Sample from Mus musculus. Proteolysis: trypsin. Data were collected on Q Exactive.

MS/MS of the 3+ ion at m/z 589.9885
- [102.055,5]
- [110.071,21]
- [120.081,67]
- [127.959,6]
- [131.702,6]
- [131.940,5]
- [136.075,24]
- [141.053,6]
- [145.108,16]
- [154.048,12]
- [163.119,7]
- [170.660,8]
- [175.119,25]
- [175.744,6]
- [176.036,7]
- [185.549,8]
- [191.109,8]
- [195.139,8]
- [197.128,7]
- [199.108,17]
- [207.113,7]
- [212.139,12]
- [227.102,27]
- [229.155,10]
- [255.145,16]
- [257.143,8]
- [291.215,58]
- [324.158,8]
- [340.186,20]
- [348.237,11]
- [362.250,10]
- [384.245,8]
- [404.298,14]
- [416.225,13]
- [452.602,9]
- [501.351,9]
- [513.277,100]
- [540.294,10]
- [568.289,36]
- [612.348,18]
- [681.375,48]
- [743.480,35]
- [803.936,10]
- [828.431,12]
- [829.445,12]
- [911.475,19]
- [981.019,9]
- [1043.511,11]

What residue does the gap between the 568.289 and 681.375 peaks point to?
A residue mass of 113.084, that of leucine or isoleucine (L/I), matches the observed gap of 113.086.

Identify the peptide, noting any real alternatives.
[iTRAQ4plex]-FEFIFTNLVPGSPR (prob. 0.99)

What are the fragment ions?
175.12  y1
416.23  y4
513.28  y5
257.14  y5 2+
612.35  y6
568.29  b3
681.38  b4
828.43  b5
255.15  y2-NH3
911.48  b6-H2O
540.29  a3
197.13  int(VP)
102.06  immonium E
120.08  immonium F
145.11  intact tag

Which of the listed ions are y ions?
y1, y4, y5 and y6.